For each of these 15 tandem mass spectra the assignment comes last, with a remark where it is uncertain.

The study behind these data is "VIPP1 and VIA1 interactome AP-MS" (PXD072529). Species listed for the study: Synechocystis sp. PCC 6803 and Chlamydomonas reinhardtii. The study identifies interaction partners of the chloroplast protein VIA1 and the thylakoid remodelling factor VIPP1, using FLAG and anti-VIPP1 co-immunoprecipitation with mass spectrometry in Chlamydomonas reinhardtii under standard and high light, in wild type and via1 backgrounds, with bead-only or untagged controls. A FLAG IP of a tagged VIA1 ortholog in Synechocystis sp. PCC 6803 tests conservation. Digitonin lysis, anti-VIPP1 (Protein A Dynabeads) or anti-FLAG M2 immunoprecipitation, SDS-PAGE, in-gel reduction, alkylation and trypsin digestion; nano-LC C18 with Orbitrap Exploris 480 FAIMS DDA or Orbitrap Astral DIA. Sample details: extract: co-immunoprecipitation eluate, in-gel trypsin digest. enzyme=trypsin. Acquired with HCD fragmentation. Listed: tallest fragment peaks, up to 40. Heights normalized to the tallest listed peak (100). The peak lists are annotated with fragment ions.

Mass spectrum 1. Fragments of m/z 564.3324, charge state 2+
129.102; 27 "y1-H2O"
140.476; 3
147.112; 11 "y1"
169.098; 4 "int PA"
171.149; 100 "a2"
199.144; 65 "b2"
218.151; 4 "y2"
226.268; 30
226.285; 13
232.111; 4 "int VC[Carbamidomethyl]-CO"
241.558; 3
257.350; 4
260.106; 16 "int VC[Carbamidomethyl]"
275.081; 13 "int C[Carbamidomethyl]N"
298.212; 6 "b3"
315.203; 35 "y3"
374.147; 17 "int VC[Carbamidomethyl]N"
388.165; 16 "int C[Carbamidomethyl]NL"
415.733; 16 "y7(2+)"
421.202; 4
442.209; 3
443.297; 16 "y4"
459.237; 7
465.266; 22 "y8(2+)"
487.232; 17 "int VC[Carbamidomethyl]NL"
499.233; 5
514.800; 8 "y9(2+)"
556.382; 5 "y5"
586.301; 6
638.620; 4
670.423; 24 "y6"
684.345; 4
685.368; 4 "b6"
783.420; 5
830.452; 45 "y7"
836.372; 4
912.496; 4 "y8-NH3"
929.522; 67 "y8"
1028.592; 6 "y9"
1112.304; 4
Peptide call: VVVC[Carbamidomethyl]NLKPAK
Confidence: 99%

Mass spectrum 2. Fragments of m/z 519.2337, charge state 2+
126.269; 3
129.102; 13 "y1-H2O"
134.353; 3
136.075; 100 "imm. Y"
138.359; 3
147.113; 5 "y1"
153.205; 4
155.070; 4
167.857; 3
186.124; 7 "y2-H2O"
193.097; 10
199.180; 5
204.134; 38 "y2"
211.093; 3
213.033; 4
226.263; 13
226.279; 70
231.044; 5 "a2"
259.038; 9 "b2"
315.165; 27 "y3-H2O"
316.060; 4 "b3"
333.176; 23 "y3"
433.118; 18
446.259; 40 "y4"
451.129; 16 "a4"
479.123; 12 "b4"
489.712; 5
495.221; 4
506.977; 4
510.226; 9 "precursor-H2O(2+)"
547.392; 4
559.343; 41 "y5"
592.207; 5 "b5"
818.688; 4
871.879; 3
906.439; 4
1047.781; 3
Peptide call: C[Pyro-carbamidomethyl]DGYILEGK
Confidence: 75%

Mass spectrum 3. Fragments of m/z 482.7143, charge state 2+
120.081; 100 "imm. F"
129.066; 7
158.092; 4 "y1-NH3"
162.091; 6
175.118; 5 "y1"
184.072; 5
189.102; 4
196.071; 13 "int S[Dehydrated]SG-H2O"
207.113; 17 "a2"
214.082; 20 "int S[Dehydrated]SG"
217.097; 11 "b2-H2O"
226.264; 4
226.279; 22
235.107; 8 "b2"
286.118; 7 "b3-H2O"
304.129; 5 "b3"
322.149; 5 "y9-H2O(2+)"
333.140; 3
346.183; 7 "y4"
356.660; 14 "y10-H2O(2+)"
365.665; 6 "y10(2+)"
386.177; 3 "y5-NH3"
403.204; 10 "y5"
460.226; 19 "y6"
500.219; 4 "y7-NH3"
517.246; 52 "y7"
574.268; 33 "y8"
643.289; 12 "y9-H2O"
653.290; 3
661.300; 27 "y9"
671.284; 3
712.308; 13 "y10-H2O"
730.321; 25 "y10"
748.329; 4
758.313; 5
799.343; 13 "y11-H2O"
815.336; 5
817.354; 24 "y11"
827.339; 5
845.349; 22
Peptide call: FSS[Dehydrated]SGGGGGGGR
Confidence: 85%

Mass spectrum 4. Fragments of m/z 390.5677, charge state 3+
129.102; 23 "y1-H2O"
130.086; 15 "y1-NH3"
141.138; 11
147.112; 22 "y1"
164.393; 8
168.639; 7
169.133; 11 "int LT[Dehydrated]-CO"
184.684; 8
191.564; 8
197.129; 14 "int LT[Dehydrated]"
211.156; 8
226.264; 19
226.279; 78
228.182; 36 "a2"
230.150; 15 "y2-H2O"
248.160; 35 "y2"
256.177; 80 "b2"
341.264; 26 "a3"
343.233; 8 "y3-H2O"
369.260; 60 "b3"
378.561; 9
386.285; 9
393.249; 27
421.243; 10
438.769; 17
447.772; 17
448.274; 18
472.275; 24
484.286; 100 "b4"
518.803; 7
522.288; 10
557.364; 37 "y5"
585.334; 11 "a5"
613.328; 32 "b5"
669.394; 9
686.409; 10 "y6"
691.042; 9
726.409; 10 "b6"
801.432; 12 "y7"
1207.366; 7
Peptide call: RVLDELT[Dehydrated]LTK
Confidence: 70%
Close rivals: RVLDELTLT[Dehydrated]K [15%]
Positional isomers that this scan does not fully resolve.

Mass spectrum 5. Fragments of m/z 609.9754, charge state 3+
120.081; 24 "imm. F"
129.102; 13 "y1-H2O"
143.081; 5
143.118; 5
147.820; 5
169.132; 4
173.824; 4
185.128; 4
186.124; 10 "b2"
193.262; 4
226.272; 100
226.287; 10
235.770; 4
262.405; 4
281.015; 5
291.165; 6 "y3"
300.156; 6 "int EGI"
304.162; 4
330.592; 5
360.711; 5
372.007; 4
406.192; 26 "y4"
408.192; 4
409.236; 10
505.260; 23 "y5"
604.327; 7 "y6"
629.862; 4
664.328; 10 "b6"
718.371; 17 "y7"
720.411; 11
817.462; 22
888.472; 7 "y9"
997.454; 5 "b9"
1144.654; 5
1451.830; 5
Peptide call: GKYSEVFEGINVVN[Deamidated]GSK
Confidence: 99%

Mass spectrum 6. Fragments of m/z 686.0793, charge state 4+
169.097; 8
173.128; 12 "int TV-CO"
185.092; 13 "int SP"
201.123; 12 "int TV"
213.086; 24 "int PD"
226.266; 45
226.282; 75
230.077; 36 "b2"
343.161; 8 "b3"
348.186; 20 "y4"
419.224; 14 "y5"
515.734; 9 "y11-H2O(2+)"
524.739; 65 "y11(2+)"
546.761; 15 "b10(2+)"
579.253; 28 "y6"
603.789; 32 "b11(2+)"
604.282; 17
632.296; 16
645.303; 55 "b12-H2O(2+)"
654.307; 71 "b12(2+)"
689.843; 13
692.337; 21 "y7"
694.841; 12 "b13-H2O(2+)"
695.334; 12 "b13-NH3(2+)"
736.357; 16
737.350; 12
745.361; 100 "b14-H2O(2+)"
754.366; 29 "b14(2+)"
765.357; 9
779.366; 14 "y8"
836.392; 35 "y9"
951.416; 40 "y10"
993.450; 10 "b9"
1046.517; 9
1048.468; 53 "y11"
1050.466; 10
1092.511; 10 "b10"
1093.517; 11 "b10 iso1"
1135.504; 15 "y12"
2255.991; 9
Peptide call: NN[Deamidated]LVGHHGYVNTVTVSPDGSLC[Carbamidomethyl]ASGGK
Confidence: 70%
Close rivals: N[Deamidated]NLVGHHGYVNTVTVSPDGSLC[Carbamidomethyl]ASGGK [30%]
Positional isomers that this scan does not fully resolve.

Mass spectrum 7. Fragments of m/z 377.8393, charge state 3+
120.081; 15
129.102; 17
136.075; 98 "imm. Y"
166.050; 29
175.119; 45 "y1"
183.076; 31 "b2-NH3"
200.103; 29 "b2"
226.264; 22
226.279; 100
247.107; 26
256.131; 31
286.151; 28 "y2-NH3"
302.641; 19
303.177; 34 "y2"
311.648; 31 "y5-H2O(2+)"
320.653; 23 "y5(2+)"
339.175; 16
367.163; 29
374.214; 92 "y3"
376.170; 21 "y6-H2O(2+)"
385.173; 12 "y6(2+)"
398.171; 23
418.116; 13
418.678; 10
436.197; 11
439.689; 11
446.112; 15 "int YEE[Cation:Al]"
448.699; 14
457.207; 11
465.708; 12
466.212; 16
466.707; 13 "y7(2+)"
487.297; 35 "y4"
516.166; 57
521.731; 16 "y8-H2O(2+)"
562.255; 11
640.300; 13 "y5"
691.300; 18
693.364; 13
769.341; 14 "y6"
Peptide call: AQYEEIAQR + an aluminium ion in place of three protons (+23.958 Da) (site open)
Confidence: 90%

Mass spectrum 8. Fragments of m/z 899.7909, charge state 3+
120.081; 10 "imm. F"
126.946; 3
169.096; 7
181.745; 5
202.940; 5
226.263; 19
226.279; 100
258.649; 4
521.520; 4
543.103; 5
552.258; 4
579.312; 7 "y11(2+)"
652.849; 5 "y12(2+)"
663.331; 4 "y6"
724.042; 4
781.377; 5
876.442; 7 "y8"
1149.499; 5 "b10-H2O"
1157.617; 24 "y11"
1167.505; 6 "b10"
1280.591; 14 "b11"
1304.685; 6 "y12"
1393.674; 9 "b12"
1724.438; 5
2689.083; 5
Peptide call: RLYEM[Oxidation]QAN[Deamidated]GSLLFPAINVNDSVTK
Confidence: 85%
Close rivals: RLYEM[Oxidation]Q[Deamidated]ANGSLLFPAINVNDSVTK [5%]
Positional isomers that this scan does not fully resolve.

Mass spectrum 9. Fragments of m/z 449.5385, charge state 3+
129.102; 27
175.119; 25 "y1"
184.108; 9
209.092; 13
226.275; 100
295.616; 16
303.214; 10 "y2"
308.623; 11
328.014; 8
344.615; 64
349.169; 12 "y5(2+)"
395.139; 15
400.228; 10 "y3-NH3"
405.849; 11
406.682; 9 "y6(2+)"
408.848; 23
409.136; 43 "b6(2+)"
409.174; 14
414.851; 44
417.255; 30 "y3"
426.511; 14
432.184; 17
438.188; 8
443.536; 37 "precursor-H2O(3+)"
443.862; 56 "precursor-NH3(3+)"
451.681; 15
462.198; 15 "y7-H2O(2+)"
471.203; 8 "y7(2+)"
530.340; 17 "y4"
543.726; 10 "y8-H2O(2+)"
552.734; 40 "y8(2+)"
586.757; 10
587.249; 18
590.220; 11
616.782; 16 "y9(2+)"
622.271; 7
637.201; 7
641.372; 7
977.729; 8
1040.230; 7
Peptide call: NKYEDEINKR plus a calcium ion in place of two protons (+37.947 Da), site not determined
Confidence: 90%

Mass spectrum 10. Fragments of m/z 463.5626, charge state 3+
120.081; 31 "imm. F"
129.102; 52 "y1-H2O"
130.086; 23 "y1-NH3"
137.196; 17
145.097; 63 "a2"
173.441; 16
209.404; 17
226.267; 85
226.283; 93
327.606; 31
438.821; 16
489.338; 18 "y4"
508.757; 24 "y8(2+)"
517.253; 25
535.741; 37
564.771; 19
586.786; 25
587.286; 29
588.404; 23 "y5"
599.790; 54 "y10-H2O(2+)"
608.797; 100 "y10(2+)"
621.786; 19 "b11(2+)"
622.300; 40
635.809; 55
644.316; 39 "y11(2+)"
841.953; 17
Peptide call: TAAENEFVTLKK, carrying a calcium ion in place of two protons (+37.947 Da) at an undetermined site
Confidence: 90%

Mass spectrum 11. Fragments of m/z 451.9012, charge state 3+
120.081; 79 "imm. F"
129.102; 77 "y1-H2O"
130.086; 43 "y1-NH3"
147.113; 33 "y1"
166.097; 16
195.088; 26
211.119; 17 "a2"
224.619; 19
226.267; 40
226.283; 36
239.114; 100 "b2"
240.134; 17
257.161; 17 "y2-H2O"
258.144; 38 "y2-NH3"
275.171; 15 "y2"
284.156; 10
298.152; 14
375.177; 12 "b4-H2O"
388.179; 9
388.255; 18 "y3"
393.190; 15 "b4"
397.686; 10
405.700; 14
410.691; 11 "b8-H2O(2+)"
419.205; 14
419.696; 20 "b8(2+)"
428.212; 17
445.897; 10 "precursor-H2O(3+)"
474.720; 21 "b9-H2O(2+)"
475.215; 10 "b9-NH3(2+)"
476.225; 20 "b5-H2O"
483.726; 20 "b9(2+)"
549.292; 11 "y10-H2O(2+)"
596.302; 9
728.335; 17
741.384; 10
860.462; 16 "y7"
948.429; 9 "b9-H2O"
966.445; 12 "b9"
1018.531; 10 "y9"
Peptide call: HTPGTFT[Dehydrated]NQIQK
Confidence: 70%
Close rivals: HTPGT[Dehydrated]FTNQIQK [15%]
Positional isomers that this scan does not fully resolve.

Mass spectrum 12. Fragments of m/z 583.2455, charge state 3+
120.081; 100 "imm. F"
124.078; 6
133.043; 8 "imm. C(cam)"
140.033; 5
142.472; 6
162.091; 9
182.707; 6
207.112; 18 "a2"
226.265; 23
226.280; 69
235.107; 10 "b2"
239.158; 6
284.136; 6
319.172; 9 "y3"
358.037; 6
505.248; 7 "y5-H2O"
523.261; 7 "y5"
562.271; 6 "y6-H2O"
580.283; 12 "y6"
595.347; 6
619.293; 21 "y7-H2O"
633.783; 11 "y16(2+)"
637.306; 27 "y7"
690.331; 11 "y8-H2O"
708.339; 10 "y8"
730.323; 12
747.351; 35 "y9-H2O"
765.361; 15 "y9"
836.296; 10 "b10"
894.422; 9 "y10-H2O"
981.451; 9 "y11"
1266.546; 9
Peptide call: FSSC[Carbamidomethyl]GGGGGS[Dehydrated]FGAGGGFGSR
Confidence: 45%
Close rivals: FSSC[Carbamidomethyl]GGGGGSFGAGGGFGS[Dehydrated]R [10%]
Positional isomers that this scan does not fully resolve.

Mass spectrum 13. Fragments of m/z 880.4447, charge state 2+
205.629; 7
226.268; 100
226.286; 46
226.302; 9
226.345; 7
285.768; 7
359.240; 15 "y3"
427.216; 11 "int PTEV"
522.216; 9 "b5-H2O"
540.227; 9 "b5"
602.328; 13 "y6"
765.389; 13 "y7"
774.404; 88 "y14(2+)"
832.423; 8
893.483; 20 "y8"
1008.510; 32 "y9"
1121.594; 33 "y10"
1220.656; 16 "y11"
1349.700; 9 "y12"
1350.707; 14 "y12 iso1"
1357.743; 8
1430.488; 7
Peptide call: PDPTEVLDKYGADALR
Confidence: 99%

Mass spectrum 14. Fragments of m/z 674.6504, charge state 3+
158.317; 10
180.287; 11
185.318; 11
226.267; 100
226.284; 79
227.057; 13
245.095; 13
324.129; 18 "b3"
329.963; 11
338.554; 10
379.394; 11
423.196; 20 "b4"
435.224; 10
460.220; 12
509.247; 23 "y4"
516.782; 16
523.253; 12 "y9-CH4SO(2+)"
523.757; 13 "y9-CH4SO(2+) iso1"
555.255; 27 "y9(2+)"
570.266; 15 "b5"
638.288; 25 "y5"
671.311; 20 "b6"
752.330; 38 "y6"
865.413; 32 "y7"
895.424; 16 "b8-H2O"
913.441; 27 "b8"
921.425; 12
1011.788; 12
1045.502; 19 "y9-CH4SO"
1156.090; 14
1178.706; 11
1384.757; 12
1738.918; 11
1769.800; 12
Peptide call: EGHVFTIEPM[Oxidation]INEGSW[Trp->Kynurenin]R
Confidence: 85%

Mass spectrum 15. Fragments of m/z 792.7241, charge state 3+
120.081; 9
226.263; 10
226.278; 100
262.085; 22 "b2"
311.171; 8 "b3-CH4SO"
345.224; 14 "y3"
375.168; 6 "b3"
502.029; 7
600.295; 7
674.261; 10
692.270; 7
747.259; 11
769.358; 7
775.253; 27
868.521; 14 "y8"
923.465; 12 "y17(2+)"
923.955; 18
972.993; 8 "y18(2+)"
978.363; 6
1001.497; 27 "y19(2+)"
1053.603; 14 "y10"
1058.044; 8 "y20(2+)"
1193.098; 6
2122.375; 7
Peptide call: M[Oxidation]NLGVGAYRDDN[Deamidated]GQPVVLDAVR
Confidence: 85%